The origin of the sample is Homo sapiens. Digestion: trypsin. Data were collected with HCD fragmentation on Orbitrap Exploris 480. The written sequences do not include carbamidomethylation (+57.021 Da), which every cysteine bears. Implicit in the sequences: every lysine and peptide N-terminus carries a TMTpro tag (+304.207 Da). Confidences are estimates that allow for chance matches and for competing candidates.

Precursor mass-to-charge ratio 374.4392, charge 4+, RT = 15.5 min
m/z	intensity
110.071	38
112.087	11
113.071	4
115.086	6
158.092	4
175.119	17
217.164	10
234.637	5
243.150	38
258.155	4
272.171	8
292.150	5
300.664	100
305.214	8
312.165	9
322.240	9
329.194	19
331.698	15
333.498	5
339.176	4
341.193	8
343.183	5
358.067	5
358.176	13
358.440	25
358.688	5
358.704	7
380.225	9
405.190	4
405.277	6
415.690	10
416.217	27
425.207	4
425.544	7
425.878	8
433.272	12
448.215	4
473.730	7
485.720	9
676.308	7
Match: RGM(+15.99)DDDRGPR (prob. 0.99)
Monoisotopic mass: 1493.7330 Da
Mass error: -3.5 ppm
Intensity explained: 56%
Bond coverage: 7 of 9
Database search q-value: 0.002
Protein's organism: Homo sapiens
Measured neutral mass: 1493.728 Da
Residues the ladder does not order: R1-M3
Peak assignments: 300.664 y5++, 243.150 y4++, 358.440 p-CH4SO++++, 329.194 y3, 175.119 y1, 358.176 y6++, 112.087 immonium R-NH3, 415.690 y7++, 312.165 y3-NH3, 272.171 y2, 305.214 tag ion, 292.150 y5-NH3++, 358.688 p-CH4SO++++ iso1, 234.637 y4-NH3++, 448.215 b5++, 158.092 y1-NH3